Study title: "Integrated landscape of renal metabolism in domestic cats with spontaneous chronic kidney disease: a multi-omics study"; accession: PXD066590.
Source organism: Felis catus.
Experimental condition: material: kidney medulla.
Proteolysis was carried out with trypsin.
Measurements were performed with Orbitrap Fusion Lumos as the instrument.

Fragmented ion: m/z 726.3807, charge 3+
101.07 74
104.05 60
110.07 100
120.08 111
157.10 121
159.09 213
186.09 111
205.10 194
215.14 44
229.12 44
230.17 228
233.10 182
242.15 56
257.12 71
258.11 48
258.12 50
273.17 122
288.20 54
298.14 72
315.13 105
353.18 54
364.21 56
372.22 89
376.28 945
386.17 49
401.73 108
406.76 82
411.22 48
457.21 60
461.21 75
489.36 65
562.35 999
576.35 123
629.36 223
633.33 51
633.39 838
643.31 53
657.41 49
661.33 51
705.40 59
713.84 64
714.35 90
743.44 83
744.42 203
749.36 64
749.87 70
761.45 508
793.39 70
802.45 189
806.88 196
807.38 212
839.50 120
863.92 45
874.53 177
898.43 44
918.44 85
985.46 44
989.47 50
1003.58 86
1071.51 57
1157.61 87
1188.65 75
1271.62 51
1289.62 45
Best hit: TMLDSLWAAGQELQAWK(tmt)
Confidence: 0.99
Alternative assignments: n/a
Elemental formula: C96[13C]4H154N23[15N]O28S; Error: +0.6 ppm; Bonds covered: 11 of 16; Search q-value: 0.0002; Order not fixed by the main ion series: T1-M2, L3-D4, S5-L6, W7-A8, G10-Q11
Ions assigned: 101.07 [immonium Q] | 104.05 [immonium M] | 159.09 [immonium W] | 186.09 [internal GQ] | 205.10 [a2] | 229.12 [internal LD] | 230.17 [cleaved tag] | 233.10 [b2] | 242.15 [internal LQ] | 257.12 [internal AGQ] | 258.11 [internal QE] | 258.12 [internal WA] | 273.17 [y2-NH3++] | 315.13 [internal GQE] | 376.28 [y1] | 386.17 [internal AGQE] | 461.21 [b4] | 562.35 [y2] | 633.33 [a6] | 633.39 [y3] | 643.31 [b6-H2O] | 661.33 [b6] | 743.44 [y4-H2O] | 744.42 [y4-NH3] | 761.45 [y4] | 874.53 [y5] | 918.44 [b8] | 989.47 [b9] | 1003.58 [y6] | 1188.65 [y8]